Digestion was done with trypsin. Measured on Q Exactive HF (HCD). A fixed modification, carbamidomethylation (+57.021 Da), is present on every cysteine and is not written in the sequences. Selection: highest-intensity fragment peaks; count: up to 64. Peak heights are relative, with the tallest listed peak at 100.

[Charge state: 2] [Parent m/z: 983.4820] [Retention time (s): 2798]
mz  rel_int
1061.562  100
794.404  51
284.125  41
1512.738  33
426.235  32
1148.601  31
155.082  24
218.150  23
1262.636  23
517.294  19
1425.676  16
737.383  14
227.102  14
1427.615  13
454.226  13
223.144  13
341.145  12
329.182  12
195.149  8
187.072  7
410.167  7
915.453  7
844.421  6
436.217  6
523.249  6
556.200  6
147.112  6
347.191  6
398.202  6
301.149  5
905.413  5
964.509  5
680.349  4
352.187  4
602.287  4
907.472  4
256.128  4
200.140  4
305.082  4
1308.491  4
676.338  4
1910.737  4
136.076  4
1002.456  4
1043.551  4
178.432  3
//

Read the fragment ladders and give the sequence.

The 2+ precursor ion, m/z 983.4820, has neutral mass 1964.949 Da.

y ladder as read from the C-terminus, with water plus a proton (19.018) as the base:
y1 147.112: +128.094 = K
y2 218.150: +71.038 = A
y3 347.191: +129.041 = E
y5 517.294: +170.103 = tentatively A + V, or G + L/I, order unknown
y6 680.349: +163.055 = Y
y7 737.383: +57.034 = G
y8 794.404: +57.021 = G
y9 907.472: +113.068 = L/I
y10 964.509: +57.037 = G
y11 1061.562: +97.053 = P
y12 1148.601: +87.039 = S
y13 1262.636: +114.035 = N
y15 1512.738: +250.102 = tentatively S + Y, order unknown
Last y ion to whole peptide (MH+): 453.22 = residues left unassigned

b ladder from the N-terminus, baseline proton = 1.007:
b2 155.082: +154.075 = tentatively G + P, order unknown
b3 284.125: +129.043 = E
b4 341.145: +57.020 = G
b5 454.226: +113.081 = L/I
b ion 905.413: +451.187 = residues left unassigned
b ion 1002.456: +97.043 = P

That gives (154.075 Da)EGL(250.102 Da)NSPGLGGY(170.103 Da)EAK; these steps do not settle the rest. Read L as L or I.

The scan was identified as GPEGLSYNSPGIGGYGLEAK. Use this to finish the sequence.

GP weighs 154.074, for the gap of 154.075.
SY weighs 250.095, for the gap of 250.102.
GL weighs 170.106, for the gap of 170.103.
The whole peptide comes to 1964.948 Da, against 1964.949 measured.

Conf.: 0.99
Fragment assignments:
  147.112 y1+ +K
  218.150 y2+ +A
  347.191 y3+ +E
  517.294 y5+ +GL
  680.349 y6+ +Y
  737.383 y7+ +G
  794.404 y8+ +G
  907.472 y9+ +I
  964.509 y10+ +G
  1061.562 y11+ +P
  1148.601 y12+ +S
  1262.636 y13+ +N
  1425.676 y14+ +Y
  1512.738 y15+ +S
  155.082 b2+ +GP
  284.125 b3+ +E
  341.145 b4+ +G
  454.226 b5+ +L
  905.413 b9+
  1002.456 b10+ +P
  200.140 y2-H2O+
  329.182 y3-H2O+
  1043.551 y11-H2O+
  436.217 b5-H2O+
  523.249 b6-H2O+
  256.128 a3+
  426.235 a5+
  187.072 internal EG
  227.102 internal PE
  136.076 Imm-Y